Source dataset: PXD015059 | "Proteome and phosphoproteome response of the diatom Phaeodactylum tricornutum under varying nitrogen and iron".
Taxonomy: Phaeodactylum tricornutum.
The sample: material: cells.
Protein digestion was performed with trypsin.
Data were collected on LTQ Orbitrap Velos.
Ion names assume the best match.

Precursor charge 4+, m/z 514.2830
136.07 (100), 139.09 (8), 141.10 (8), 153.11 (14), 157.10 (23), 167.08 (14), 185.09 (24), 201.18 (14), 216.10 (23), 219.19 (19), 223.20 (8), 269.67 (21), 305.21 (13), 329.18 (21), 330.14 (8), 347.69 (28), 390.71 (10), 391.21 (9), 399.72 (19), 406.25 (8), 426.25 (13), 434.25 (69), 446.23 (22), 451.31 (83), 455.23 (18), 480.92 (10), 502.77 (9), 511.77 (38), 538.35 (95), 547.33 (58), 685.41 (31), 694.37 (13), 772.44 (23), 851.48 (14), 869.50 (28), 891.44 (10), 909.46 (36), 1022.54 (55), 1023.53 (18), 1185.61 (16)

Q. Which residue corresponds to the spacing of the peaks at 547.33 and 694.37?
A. The spacing of 147.04 matches methionine (M) with oxidation, whose residue mass is 147.04.

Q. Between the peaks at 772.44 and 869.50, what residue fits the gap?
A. Taking the difference yields 97.06, in agreement with proline (P), residue mass 97.05.

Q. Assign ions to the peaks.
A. y1 = 451.31 | y2 = 538.35 | y2++ = 269.67 | y3 = 685.41 | y4 = 772.44 | y5 = 869.50 | b1 = 434.25 | b2 = 547.33 | b3 = 694.37 | b5 = 909.46 | b6 = 1022.54 | b7 = 1185.61 | y5-H2O = 851.48 | y5-H2O++ = 426.25 | b5-H2O = 891.44 | int(PS-CO) = 157.10 | int(PS-H2O) = 167.08 | int(PS) = 185.09 | int(SQ) = 216.10 | int(SQL) = 329.18 | Y immonium = 136.07 | tag ion = 305.21

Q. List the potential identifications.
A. [iTRAQ8plex]-ELM[Oxidation]SQLYPSFSK[iTRAQ8plex] - 99%

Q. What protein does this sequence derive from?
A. Photosystem I P700 chlorophyll a apoprotein A1 (psaA, A0T0L9), residues 248 to 259.

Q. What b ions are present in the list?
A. b1, b2, b3, b5, b6 and b7.

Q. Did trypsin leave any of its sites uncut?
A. None were missed.